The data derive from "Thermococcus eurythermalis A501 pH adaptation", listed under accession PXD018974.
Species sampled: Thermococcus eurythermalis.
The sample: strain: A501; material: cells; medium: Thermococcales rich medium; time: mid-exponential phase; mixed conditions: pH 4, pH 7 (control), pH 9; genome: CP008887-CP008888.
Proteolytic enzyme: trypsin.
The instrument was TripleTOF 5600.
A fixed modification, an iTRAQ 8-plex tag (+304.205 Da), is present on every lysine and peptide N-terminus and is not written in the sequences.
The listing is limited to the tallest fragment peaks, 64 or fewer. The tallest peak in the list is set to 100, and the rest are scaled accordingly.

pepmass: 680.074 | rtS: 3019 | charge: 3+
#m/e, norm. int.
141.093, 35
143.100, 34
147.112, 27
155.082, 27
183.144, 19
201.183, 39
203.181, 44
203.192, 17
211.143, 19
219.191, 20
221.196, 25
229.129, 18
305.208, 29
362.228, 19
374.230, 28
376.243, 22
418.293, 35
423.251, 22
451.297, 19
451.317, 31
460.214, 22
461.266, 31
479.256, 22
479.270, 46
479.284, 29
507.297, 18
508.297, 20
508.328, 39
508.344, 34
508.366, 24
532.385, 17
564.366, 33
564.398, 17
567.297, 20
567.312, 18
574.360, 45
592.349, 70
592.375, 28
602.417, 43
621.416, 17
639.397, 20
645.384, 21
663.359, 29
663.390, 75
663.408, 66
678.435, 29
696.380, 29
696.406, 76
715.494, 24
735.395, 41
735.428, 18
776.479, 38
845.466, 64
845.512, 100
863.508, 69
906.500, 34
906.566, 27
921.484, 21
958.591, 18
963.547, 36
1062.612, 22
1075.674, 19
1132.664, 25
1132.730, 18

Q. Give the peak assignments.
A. 451.317 (y1), 508.344 (y2), 639.397 (y3), 696.406 (y4), 906.566 (y6), 963.547 (y7), 1062.612 (y8), 479.270 (b2), 592.349 (b3), 663.390 (b4), 776.479 (b5), 863.508 (b6), 1075.674 (b8), 1132.664 (b9), 461.266 (b2-H2O), 574.360 (b3-H2O), 645.384 (b4-H2O), 845.512 (b6-H2O), 958.591 (b7-H2O), 451.297 (a2), 564.366 (a3), 155.082 (int. GP), 183.144 (int. PL-CO), 211.143 (int. PL), 305.208 (tag ion)

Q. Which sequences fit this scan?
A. SSIALSIVGPLGMGK, firm, 99%

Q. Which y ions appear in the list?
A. y1, y2, y3, y4, y6, y7 and y8.

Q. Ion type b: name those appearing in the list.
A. b2, b3, b4, b5, b6, b8 and b9.